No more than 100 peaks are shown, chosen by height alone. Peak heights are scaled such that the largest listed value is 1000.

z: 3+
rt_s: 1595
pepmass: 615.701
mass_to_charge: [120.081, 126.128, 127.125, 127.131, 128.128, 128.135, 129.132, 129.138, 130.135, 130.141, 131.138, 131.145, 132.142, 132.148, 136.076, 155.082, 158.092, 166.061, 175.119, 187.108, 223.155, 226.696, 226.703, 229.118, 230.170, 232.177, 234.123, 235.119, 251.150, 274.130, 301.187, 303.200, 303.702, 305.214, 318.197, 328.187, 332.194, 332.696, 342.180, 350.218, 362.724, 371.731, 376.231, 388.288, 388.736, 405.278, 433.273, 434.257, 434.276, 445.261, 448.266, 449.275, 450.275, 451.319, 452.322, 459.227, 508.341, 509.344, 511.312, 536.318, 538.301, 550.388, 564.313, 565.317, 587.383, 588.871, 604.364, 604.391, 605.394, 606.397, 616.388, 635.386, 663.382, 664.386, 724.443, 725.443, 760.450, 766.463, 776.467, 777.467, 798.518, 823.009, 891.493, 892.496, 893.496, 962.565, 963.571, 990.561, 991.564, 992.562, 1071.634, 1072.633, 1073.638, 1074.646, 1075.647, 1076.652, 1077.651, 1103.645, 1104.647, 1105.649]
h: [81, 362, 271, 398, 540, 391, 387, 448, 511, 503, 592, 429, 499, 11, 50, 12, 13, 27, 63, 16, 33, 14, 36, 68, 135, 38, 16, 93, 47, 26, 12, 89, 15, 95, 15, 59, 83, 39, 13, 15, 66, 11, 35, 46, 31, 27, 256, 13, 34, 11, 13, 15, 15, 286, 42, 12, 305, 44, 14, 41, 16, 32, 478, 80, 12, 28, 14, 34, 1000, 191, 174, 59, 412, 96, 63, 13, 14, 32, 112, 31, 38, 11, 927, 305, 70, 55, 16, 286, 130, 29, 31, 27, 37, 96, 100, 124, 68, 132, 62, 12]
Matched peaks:
451.319	y1 +K(+304.21)
508.341	y2 +G
605.394	y3 +P
303.200	y3(2+)
371.731	y4(2+) +H
433.273	b1 +(+304.21)-Q
564.313	b2 +M
663.382	b3 +V
776.467	b4 +I
891.493	b5 +D
990.561	b6 +V
1103.645	b7 +L
587.383	y3-H2O
724.443	y4-H2O
405.278	a1
536.318	a2
635.386	a3
962.565	a6
1075.647	a7
155.082	int PG
223.155	int LH-CO
229.118	int ID
235.119	int HP
251.150	int LH
328.187	int VID
350.218	int VLH
459.227	int MVID
305.214	cleaved tag
126.128	reporter
127.125	reporter
127.131	reporter
128.128	reporter
128.135	reporter
129.132	reporter
129.138	reporter
130.135	reporter
130.141	reporter
131.138	reporter
131.145	reporter
132.142	reporter
132.148	reporter
303.702	y3(2+) M+1
434.276	b1 M+1
452.322	y1 M+1
509.344	y2 M+1
565.317	b2 M+1
606.397	y3 M+1
664.386	b3 M+1
725.443	y4-H2O M+1
777.467	b4 M+1
892.496	b5 M+1
893.496	b5 M+2
963.571	a6 M+1
991.564	b6 M+1
992.562	b6 M+2
1076.652	a7 M+1
1077.651	a7 M+2
1104.647	b7 M+1
1105.649	b7 M+2
Putative IDs:
  (+304.21)-QMVIDVLHPGK(+304.21) | very high
Elemental formula: C71[13C]14H143N17[15N]4O21S | Theoretical neutral mass: 1844.0839 Da | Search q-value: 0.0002 | Species: Mus musculus | Measured neutral mass: 1844.081 Da

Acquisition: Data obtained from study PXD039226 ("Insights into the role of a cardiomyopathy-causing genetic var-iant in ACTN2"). Organism of origin: Mus musculus. Sample conditions: strain: C57BL/6J; material: embryonic heart ventricle; time: embryonic day 15.5; multiplexed genotypes: wild type and homozygous Actn2 p.Met228Thr (6 each). enzyme=trypsin. MS/MS acquired on Q Exactive HF.